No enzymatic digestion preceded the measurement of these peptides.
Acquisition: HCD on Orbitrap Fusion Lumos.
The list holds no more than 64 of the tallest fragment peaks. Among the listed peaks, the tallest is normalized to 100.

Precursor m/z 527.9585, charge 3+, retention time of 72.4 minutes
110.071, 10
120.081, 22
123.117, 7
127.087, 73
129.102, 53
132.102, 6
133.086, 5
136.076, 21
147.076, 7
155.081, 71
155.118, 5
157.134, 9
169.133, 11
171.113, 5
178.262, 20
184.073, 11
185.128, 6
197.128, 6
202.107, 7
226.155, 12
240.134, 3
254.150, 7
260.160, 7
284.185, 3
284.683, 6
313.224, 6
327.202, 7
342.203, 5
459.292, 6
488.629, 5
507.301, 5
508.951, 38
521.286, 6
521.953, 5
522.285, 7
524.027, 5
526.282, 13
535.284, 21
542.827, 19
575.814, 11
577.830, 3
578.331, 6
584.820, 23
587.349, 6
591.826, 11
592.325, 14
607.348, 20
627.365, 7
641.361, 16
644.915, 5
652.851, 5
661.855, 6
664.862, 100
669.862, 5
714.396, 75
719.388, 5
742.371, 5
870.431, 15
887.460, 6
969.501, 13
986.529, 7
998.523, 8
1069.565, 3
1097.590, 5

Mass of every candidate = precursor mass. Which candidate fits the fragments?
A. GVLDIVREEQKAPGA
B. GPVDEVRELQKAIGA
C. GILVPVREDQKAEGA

B fits best.

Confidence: very strong
Interpreted peaks: {"147.08": "y2", "260.16": "y3", "459.29": "y5", "587.35": "y6", "542.83": "y10^2", "607.35": "y11^2", "664.86": "y12^2", "714.40": "y13^2", "508.95": "y14^3", "155.08": "b2", "254.15": "b3", "661.86": "b12^2", "652.85": "b12-H2O^2", "127.09": "a2", "226.16": "a3", "521.95": "p-H2O^3", "522.29": "p-NH3^3", "157.13": "internal AI-CO", "169.13": "internal PV-CO", "171.11": "internal IG", "185.13": "internal AI", "197.13": "internal PV", "313.22": "internal KAI"}